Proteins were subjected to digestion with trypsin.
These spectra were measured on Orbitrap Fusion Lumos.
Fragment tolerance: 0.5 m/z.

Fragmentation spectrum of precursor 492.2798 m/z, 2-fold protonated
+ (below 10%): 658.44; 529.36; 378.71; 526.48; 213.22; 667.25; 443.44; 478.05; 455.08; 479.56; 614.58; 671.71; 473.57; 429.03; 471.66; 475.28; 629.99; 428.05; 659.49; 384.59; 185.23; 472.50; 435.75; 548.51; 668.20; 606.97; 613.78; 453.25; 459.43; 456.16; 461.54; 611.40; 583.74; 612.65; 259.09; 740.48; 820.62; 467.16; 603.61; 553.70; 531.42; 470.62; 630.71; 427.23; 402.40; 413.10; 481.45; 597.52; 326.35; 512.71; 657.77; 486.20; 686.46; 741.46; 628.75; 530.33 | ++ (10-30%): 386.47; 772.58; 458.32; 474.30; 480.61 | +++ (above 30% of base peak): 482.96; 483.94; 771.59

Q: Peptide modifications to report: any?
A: No, none.

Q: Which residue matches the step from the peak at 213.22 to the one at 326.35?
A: The interval measures 113.13 and matches leucine or isoleucine (L/I), residue mass 113.08.

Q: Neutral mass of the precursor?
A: Neutral mass = 2 × (m/z − 1.00728) = 982.545 Da.

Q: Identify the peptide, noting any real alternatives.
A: IVIEAPADR
Certainty: highly likely, 95%

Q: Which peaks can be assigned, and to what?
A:
185.23 → a2
213.22 → b2
326.35 → b3
386.47 → y7++
458.32 → y4
459.43 → y4 isotope
482.96 → precursor-H2O++
526.48 → b5
529.36 → y5
530.33 → y5 isotope
658.44 → y6
659.49 → y6 isotope
771.59 → y7
772.58 → y7 isotope